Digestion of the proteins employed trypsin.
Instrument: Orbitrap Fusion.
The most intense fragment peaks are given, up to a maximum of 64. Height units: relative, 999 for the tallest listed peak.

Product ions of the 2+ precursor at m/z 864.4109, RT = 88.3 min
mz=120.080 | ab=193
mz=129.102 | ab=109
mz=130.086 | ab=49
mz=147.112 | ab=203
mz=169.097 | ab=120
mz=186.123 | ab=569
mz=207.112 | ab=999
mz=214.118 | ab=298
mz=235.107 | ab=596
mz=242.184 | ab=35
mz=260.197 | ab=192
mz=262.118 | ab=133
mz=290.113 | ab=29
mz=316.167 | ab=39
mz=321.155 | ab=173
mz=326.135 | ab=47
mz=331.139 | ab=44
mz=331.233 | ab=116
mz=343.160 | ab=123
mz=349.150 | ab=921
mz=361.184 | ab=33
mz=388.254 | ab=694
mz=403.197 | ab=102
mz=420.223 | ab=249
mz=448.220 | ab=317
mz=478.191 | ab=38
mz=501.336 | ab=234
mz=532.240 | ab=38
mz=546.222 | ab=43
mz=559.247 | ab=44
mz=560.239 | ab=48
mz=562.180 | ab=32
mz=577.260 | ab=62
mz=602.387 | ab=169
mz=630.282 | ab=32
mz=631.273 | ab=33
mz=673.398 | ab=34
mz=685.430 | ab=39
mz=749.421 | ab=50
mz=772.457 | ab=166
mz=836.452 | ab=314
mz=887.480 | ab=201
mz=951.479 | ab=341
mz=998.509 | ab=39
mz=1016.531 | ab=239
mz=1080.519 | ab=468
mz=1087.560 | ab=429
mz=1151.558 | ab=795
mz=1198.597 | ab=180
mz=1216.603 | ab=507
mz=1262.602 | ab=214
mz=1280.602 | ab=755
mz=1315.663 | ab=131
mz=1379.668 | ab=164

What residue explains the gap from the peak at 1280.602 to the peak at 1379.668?
The match is valine (V): gap 99.066, residue mass 99.068.

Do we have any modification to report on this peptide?
Yes, it bears oxidation on M10.

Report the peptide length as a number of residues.
The peptide has 16 residues.

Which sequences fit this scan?
SFNVEAEDSM(+15.99)TIGALK (prob. 0.99)

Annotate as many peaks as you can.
{"y1+": 147.112, "y2+": 260.197, "y3+": 331.233, "y4+": 388.254, "y5+": 501.336, "y6+": 602.387, "y7+": 749.421, "y8+": 836.452, "y9+": 951.479, "y10+": 1080.519, "y11+": 1151.558, "y12+": 1280.602, "y13+": 1379.668, "b2+": 235.107, "b3+": 349.150, "b4+": 448.220, "b5+": 577.260, "y1-H2O+": 129.102, "y1-NH3+": 130.086, "y2-H2O+": 242.184, "y8-CH4SO+": 772.457, "y9-CH4SO+": 887.480, "y11-CH4SO+": 1087.560, "y12-CH4SO+": 1216.603, "y13-CH4SO+": 1315.663, "b3-H2O+": 331.139, "b5-H2O+": 559.247, "b5-NH3+": 560.239, "b6-H2O+": 630.282, "b6-NH3+": 631.273, "a2+": 207.112, "a3+": 321.155, "a4+": 420.223, "NV-CO internal": 186.123, "NV internal": 214.118, "FN internal": 262.118, "NVE internal": 343.160, "FNV internal": 361.184, "imm. F": 120.080}

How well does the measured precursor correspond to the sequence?
Calculation gives m/z 864.4115, hence an error of -0.6 ppm.

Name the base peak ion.
The signal at m/z 207.112 is annotated a2+: the first 2 residues (SF), charge 1+, minus CO.

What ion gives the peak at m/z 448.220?
m/z 448.220 is labelled b4+, which refers to the first 4 residues (SFNV), charge 1+.

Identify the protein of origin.
Ubiquitin receptor RAD23 (CHLRE_08g366400v5, A0A2K3DGX6), residues 12 to 27.